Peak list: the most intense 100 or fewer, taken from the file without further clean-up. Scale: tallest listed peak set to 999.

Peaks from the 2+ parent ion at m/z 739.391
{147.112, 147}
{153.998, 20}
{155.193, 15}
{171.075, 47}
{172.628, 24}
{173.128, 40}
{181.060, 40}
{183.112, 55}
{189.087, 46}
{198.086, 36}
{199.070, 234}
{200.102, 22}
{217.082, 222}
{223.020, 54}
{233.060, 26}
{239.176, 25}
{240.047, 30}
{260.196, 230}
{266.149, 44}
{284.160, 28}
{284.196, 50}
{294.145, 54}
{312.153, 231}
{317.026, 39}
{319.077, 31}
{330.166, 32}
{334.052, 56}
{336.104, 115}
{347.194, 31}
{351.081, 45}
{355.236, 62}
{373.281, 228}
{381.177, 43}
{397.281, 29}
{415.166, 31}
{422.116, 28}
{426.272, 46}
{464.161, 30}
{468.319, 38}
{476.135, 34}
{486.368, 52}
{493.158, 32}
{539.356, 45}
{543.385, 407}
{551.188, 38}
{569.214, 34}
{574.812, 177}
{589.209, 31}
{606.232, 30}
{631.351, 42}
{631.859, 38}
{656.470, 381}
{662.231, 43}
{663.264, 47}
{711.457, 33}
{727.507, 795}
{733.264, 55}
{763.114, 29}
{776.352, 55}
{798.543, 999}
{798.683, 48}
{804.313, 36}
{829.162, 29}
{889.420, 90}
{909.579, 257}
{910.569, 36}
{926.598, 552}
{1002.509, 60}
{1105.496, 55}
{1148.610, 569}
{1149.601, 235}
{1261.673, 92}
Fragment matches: y1 at 147.112, y2 at 260.196, y3 at 373.281, y4 at 486.368, y5 at 543.385, y6 at 656.470, y7 at 727.507, y8 at 798.543, y9 at 926.598, y10 at 1148.610, y10++ at 574.812, y11++ at 631.351, b2 at 217.082, b3 at 330.166, b10 at 1105.496, y9-NH3 at 909.579, b2-H2O at 199.070, b3-H2O at 312.153, b5-H2O at 662.231, b6-H2O at 733.264, a2 at 189.087, internal QA at 200.102, internal LGL at 284.196, internal LC[+119.0041] at 336.104, internal C[+119.0041]Q at 351.081, internal ALGL at 355.236, internal LGLI at 397.281, internal C[+119.0041]QA at 422.116, internal LC[+119.0041]Q at 464.161, y11++ isotope at 631.859
Shortlist:
1. ESLC[+119.0041]QAALGLILK (90%)
Modifications: cysteinylation on C4 | Monoisotopic mass: 1476.7680 Da | Share of listed intensity explained: 77% | Bond coverage: 11 of 12 | Source protein: Methylcrotonoyl-CoA carboxylase subunit alpha, mitochondrial (MCCC1, Q96RQ3) | Taxon: Homo sapiens | Order taken from the database: E1-S2

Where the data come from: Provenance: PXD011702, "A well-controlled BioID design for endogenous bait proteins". The sample was sourced from Homo sapiens. Proteolysis: trypsin. MS used: Q Exactive. These are deconvoluted peaks, so an ion of higher charge, the precursor included, can appear at its 1+ m/z.